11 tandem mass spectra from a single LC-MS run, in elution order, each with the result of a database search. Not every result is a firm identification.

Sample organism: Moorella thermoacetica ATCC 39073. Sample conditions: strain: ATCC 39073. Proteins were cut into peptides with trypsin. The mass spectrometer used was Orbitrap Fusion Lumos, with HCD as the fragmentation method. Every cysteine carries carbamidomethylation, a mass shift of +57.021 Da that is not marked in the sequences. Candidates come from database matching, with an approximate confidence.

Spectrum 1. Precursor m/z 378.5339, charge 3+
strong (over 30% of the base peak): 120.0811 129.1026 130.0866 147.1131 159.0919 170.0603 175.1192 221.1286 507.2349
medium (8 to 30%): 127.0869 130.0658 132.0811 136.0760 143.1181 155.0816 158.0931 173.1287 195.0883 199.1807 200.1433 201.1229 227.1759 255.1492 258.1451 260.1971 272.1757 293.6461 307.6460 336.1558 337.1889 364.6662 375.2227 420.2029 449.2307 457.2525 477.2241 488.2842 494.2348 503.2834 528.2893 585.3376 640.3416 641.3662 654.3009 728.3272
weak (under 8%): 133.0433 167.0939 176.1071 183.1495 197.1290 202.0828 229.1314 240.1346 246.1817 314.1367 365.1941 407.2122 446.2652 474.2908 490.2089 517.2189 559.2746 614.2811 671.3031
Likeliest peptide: WLGHHGGLEK
ID confidence: very likely
Molecular formula: C52H76N16O13
Precursor error: +1.8 ppm
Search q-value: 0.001
Measured neutral mass: 1132.580 Da
Order not fixed by the main ion series: W1-H4, G7-E9
What each peak is: 147.1131 [y1], 446.2652 [y4], 503.2834 [y5], 640.3416 [y6], 129.1026 [y1-H2O], 130.0866 [y1-NH3], 258.1451 [y2-H2O], 130.0658 [y2-NH3++], 272.1757 [a2], 365.1941 [HGGL internal], 159.0919 [immonium W]

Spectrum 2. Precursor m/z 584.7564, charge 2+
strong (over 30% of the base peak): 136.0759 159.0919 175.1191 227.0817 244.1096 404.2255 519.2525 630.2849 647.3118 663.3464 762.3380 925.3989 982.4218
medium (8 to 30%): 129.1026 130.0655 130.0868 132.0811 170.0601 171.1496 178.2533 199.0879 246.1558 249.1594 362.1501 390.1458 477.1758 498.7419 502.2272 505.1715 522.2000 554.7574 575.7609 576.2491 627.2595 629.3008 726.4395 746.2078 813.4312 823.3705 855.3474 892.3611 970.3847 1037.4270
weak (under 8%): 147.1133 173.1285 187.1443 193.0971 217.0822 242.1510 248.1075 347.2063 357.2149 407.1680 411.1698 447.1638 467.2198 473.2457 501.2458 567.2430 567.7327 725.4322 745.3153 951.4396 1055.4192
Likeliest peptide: WGYDQN[Deamidated]GTAR
ID confidence: near certain
Molecular formula: C50H69N15O18
Precursor error: +3.2 ppm
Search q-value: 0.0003
Species: Moorella thermoacetica
Measured neutral mass: 1167.498 Da
Order not fixed by the main ion series: none
What each peak is: 175.1191 [y1], 246.1558 [y2], 347.2063 [y3], 404.2255 [y4], 519.2525 [y5], 647.3118 [y6], 762.3380 [y7], 925.3989 [y8], 982.4218 [y9], 244.1096 [b2], 407.1680 [b3], 522.2000 [b4], 501.2458 [y5-H2O], 502.2272 [y5-NH3], 629.3008 [y6-H2O], 630.2849 [y6-NH3], 745.3153 [y7-NH3], 136.0759 [immonium Y], 159.0919 [immonium W]

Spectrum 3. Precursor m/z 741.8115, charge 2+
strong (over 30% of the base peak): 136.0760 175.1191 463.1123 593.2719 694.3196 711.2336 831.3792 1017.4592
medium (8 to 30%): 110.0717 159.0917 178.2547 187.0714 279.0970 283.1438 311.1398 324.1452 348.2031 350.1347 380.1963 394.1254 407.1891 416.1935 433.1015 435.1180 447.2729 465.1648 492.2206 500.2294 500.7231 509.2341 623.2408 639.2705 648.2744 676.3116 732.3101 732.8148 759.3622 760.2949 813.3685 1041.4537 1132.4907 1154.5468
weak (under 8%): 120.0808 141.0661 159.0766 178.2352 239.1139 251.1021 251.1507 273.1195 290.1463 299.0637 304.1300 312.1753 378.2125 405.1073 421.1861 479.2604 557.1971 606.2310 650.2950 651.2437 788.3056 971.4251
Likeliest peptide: ADYDWHTTAMDR picked at isotope +1
ID confidence: near certain
Molecular formula: C63H88N18O22S
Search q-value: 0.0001
Measured neutral mass: 1481.608 Da (M+1 peak)
Order not fixed by the main ion series: A1-D2
What each peak is: 175.1191 [y1], 290.1463 [y2], 421.1861 [y3], 492.2206 [y4], 593.2719 [y5], 694.3196 [y6], 831.3792 [y7], 416.1935 [y7++], 1017.4592 [y8], 509.2341 [y8++], 1132.4907 [y9], 648.2744 [y10++], 187.0714 [b2], 350.1347 [b3], 465.1648 [b4], 651.2437 [b5], 788.3056 [b6], 273.1195 [y2-NH3], 676.3116 [y6-H2O], 813.3685 [y7-H2O], 407.1891 [y7-H2O++], 500.2294 [y8-H2O++], 500.7231 [y8-NH3++], 639.2705 [y10-H2O++], 159.0766 [a2], 732.3101 [p-H2O++], 239.1139 [HT internal], 251.1021 [DY-CO internal], 279.0970 [DY internal], 324.1452 [WH internal], 394.1254 [DYD internal], 110.0717 [immonium H], 136.0760 [immonium Y], 159.0917 [immonium W], 732.8148 [p-H2O++ isotope]

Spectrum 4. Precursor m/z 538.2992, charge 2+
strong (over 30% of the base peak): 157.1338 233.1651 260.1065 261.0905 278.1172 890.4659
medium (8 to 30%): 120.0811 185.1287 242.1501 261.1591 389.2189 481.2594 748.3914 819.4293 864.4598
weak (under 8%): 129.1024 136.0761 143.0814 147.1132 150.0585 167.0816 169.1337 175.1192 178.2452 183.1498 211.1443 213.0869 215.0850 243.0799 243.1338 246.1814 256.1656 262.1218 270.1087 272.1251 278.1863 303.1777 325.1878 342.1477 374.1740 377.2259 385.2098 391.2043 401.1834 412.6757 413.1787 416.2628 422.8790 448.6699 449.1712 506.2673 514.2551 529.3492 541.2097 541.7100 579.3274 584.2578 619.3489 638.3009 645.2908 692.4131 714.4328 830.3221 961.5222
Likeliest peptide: AIAAEIEMVK picked at isotope +1
ID confidence: near certain
Molecular formula: C47H83N11O15S
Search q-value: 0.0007
Measured neutral mass: 1074.584 Da (M+1 peak)
Order not fixed by the main ion series: A1-I2
What each peak is: 147.1132 [y1], 246.1814 [y2], 377.2259 [y3], 506.2673 [y4], 619.3489 [y5], 748.3914 [y6], 819.4293 [y7], 890.4659 [y8], 185.1287 [b2], 256.1656 [b3], 129.1024 [y1-H2O], 157.1338 [a2], 272.1251 [AAE internal], 374.1740 [IEM internal], 385.2098 [IAAE internal]

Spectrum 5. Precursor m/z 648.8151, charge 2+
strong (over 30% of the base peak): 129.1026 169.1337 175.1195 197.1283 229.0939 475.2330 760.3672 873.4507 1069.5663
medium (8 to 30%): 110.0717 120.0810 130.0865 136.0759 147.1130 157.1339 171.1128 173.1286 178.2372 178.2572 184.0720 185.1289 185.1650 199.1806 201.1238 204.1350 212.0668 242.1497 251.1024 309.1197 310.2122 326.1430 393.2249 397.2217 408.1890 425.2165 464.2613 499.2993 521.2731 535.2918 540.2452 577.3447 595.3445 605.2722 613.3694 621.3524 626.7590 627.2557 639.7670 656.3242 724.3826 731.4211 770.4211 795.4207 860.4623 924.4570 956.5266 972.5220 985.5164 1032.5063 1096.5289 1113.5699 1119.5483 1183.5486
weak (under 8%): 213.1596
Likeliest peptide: ISGDEAM[Oxidation]IAAFR
ID confidence: near certain
Molecular formula: C55H89N15O19S
Precursor error: -1.8 ppm
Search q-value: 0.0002
Measured neutral mass: 1295.616 Da
Order not fixed by the main ion series: G3-D4, A10-F11
What each peak is: 175.1195 [y1], 393.2249 [y3], 464.2613 [y4], 577.3447 [y5], 724.3826 [y6], 795.4207 [y7], 924.4570 [y8], 1183.5486 [y11], 201.1238 [b2], 731.4211 [y7-CH4SO], 860.4623 [y8-CH4SO], 1032.5063 [y10-CH4SO], 540.2452 [y10-NH3++], 1119.5483 [y11-CH4SO], 173.1286 [a2], 120.0810 [immonium F]

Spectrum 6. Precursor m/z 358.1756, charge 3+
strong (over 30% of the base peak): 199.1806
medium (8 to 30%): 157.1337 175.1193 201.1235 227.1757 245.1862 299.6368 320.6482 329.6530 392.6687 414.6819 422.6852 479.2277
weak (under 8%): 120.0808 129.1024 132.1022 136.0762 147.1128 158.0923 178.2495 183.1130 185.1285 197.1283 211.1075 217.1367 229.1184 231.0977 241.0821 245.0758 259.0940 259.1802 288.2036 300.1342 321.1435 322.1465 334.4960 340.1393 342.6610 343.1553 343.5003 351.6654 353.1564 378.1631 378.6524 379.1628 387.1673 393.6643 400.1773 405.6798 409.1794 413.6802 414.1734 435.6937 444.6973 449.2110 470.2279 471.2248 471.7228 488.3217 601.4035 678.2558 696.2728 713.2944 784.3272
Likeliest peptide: not identified
Measured neutral mass: 1071.505 Da

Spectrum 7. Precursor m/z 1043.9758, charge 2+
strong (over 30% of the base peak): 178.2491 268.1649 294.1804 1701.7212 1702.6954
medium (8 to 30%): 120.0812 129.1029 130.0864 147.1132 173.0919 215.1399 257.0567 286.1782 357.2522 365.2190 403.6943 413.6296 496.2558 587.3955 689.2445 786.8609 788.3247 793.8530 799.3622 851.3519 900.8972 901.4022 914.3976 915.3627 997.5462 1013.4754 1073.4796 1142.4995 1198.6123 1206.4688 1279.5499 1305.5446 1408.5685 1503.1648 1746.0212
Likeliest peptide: ATLVDGSYHEVDSSEMAFK picked at isotope +1
ID confidence: near certain
Molecular formula: C90H136N22O33S
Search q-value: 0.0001
Measured neutral mass: 2085.937 Da (M+1 peak)
Order not fixed by the main ion series: A1-T2, G6-Y8, S13-E15
What each peak is: 147.1132 [y1], 294.1804 [y2], 365.2190 [y3], 496.2558 [y4], 799.3622 [y7], 914.3976 [y8], 1013.4754 [y9], 1142.4995 [y10], 1279.5499 [y11], 793.8530 [y14++], 1701.7212 [y15], 851.3519 [y15++], 900.8972 [y16++], 173.0919 [b2], 286.1782 [b3], 1073.4796 [b10], 129.1029 [y1-H2O], 130.0864 [y1-NH3], 268.1649 [b3-H2O], 215.1399 [TL internal], 120.0812 [immonium F], 901.4022 [y16++ isotope]

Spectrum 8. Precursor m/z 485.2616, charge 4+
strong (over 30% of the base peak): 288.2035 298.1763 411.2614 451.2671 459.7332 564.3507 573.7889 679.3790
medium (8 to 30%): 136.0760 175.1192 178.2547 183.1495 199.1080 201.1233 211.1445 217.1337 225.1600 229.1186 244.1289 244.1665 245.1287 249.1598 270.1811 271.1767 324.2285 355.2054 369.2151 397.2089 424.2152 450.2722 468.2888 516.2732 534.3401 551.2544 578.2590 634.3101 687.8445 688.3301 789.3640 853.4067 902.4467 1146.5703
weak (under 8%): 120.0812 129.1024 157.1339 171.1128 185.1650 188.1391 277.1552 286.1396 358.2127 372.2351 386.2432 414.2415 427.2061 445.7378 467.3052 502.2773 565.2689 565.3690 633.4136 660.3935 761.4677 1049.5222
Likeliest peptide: PFITHHNALDIDLYLR
ID confidence: near certain
Molecular formula: C90H136N24O24
Precursor error: +0.7 ppm
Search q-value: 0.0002
Measured neutral mass: 1937.017 Da
Order not fixed by the main ion series: P1-F2, T4-N7
What each peak is: 175.1192 [y1], 288.2035 [y2], 451.2671 [y3], 564.3507 [y4], 679.3790 [y5], 245.1287 [b2], 358.2127 [b3], 424.2152 [b7++], 459.7332 [b8++], 516.2732 [b9++], 1146.5703 [b10], 573.7889 [b10++], 687.8445 [b12++], 271.1767 [y2-NH3], 445.7378 [y7-NH3++], 502.2773 [y8-NH3++], 217.1337 [a2], 201.1233 [LD-CO internal], 229.1186 [LD internal], 249.1598 [LY-CO internal], 277.1552 [LY internal], 120.0812 [immonium F], 136.0760 [immonium Y]

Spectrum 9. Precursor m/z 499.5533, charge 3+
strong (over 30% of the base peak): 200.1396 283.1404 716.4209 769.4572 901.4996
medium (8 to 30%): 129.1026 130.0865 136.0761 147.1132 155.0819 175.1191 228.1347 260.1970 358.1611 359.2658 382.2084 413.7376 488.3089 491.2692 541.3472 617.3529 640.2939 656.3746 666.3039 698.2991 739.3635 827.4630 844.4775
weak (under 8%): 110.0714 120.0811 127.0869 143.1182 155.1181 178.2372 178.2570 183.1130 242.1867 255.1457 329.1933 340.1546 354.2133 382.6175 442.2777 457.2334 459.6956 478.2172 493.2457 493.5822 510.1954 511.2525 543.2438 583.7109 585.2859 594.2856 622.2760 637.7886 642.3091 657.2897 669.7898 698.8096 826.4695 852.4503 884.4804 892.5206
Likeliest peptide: TGSYGMEALAM[Oxidation]AIK, carrying a calcium ion in place of two protons (+37.947 Da) at an undetermined site
ID confidence: long shot
Other candidates: TGSYGM[Oxidation]EALAMAIK with a calcium ion in place of two protons (+37.947 Da) (unlocalised) [long shot]
Positional isomers that this scan does not fully resolve.
Measured neutral mass: 1495.638 Da
What each peak is (best match): 147.1132 [y1], 260.1970 [y2], 669.7898 [y12++], 698.2991 [y13++], 129.1026 [y1-H2O], 130.0865 [y1-NH3], 242.1867 [y2-H2O], 637.7886 [y12-CH4SO++], 666.3039 [y13-CH4SO++], 478.2172 [p-CH4SO+++], 136.0761 [immonium Y]

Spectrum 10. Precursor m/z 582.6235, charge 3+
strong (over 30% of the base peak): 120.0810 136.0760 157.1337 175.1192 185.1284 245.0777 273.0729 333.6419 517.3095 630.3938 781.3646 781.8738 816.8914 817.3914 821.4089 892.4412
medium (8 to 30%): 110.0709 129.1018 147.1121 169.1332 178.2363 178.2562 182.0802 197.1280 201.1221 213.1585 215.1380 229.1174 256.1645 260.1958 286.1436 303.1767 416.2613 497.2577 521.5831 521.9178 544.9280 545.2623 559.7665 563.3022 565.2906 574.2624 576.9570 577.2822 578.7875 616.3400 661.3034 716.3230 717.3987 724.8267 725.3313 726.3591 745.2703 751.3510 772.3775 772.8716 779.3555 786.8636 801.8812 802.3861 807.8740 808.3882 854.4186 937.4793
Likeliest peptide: IALQSDLLGAYSLGMR with a calcium ion in place of two protons (+37.947 Da) (unlocalised)
ID confidence: toss-up
Other candidates: IAIQSDLLGAYSLGMR + a calcium ion in place of two protons (+37.947 Da) (site open) [toss-up]
I/L variants: identical fragment masses.
Measured neutral mass: 1744.849 Da
What each peak is (best match): 175.1192 [y1], 563.3022 [y5], 726.3591 [y6], 854.4186 [y8], 724.8267 [y13++], 781.3646 [y14++], 816.8914 [y15++], 544.9280 [y15+++], 185.1284 [b2], 779.3555 [b7], 892.4412 [b8], 716.3230 [y13-NH3++], 772.3775 [y14-H2O++], 807.8740 [y15-H2O++], 808.3882 [y15-NH3++], 157.1337 [a2], 576.9570 [p-NH3+++], 136.0760 [immonium Y], 545.2623 [y15+++ isotope], 725.3313 [y13++ isotope], 817.3914 [y15++ isotope]

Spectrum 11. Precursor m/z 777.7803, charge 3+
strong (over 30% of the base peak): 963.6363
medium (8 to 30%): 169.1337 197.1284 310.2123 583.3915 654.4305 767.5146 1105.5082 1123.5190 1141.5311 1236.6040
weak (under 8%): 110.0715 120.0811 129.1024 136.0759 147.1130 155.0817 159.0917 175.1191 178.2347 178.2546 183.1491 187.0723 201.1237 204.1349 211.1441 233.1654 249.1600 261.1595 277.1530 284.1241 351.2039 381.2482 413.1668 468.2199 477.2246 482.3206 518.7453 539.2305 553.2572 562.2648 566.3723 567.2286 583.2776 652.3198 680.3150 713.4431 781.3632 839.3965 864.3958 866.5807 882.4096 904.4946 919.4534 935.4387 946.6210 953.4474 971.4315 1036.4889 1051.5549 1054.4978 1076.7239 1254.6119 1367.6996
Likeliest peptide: ADWGHLTTATSIIPVLAPVLVR picked at isotope +1
ID confidence: near certain
Molecular formula: C108H176N28O29
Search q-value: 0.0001
Species: Moorella thermoacetica
Measured neutral mass: 2330.319 Da (M+1 peak)
Order not fixed by the main ion series: A1-D2, W3-H5, P18-V21
What each peak is: 175.1191 [y1], 583.3915 [y5], 654.4305 [y6], 767.5146 [y7], 866.5807 [y8], 963.6363 [y9], 482.3206 [y9++], 1076.7239 [y10], 187.0723 [b2], 567.2286 [b5], 680.3150 [b6], 781.3632 [b7], 882.4096 [b8], 953.4474 [b9], 477.2246 [b9++], 1054.4978 [b10], 1141.5311 [b11], 1254.6119 [b12], 1367.6996 [b13], 566.3723 [y5-NH3], 864.3958 [b8-H2O], 935.4387 [b9-H2O], 468.2199 [b9-H2O++], 1036.4889 [b10-H2O], 518.7453 [b10-H2O++], 1123.5190 [b11-H2O], 562.2648 [b11-H2O++], 1236.6040 [b12-H2O], 652.3198 [a6], 169.1337 [PV-CO internal], 183.1491 [IP-CO internal], 197.1284 [PV internal], 201.1237 [SI internal], 211.1441 [IP internal], 310.2123 [IPV internal], 381.2482 [PVLA internal], 110.0715 [immonium H], 159.0917 [immonium W]